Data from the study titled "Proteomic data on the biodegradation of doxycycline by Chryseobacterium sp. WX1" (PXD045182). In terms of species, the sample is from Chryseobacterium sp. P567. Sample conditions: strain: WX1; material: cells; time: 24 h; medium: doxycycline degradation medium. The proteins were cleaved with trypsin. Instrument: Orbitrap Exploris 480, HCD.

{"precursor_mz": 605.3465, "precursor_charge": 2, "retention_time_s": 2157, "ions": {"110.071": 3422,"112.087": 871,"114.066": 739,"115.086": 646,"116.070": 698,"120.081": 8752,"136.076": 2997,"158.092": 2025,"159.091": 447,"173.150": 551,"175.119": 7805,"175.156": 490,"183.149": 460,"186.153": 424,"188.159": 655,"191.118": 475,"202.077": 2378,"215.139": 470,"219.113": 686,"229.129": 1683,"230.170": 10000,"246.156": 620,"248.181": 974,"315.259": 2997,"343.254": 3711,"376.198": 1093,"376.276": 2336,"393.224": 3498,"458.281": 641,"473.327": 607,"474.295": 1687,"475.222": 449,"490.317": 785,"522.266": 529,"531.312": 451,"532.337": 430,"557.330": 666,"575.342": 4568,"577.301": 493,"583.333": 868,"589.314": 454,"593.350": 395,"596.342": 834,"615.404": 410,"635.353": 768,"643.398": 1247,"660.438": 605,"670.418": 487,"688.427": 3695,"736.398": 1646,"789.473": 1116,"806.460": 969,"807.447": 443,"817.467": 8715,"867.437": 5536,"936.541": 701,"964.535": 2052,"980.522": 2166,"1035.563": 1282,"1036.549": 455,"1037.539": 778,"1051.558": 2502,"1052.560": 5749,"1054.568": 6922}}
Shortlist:
* [TMT6plex]-IMTIEFAR | 0.99
Mods: a TMT 6/10/11-plex tag on the N-terminus
Chemical formula: C52[13C]4H93N12[15N]O14S
Mass error: -0.5 ppm
Matched intensity: 63%
Observed mass: 1208.678 Da
What each peak is: cleaved tag 230.170, F immonium 120.081, b5 817.467, y1 175.119, y7 867.437, b3 575.342, b1 343.254, b4 688.427, y3 393.224, a1 315.259, b6 964.535, y1-17 158.092, b2 474.295, y2-17 229.129, y6 736.398, a5 789.473, y3-17 376.198, R-17 immonium 112.087, prec-18^2+ 596.342, y5 635.353, a6 936.541, internal-FA 219.113, b3-18 557.330, y2 246.156, y4 522.266, b4-18 670.418, internal-FA-28 191.118, internal-TI 215.139, internal-MTIE 475.222